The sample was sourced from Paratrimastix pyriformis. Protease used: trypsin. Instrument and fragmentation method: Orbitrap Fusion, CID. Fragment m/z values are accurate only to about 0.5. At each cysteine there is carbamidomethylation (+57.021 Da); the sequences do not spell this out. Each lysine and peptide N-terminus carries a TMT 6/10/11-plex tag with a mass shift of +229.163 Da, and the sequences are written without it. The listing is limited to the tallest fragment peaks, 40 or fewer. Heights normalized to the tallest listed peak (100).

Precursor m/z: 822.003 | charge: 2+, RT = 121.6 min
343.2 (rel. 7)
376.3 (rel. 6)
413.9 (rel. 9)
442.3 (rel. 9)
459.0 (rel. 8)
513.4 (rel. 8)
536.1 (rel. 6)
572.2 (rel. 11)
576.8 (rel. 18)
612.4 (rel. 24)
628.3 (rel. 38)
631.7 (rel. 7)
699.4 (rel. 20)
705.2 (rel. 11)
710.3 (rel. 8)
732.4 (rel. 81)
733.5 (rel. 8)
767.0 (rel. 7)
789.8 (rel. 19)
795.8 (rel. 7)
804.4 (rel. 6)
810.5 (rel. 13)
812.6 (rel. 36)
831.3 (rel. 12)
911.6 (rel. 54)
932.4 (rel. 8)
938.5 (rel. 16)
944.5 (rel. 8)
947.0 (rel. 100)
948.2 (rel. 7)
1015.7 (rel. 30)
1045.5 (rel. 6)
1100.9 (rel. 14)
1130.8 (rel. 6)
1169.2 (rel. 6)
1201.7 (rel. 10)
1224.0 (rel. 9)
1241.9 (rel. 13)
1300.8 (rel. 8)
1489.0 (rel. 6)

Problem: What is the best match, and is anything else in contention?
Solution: LVADALVPVCK
ID confidence: 0.99

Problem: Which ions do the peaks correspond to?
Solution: 376.3: y1 | 732.4: y4 | 831.3: y5 | 944.5: y6 | 1015.7: y7 | 1130.8: y8 | 1201.7: y9 | 1300.8: y10 | 343.2: b1 | 442.3: b2 | 513.4: b3 | 628.3: b4 | 699.4: b5 | 812.6: b6 | 911.6: b7 | 733.5: y4 M+1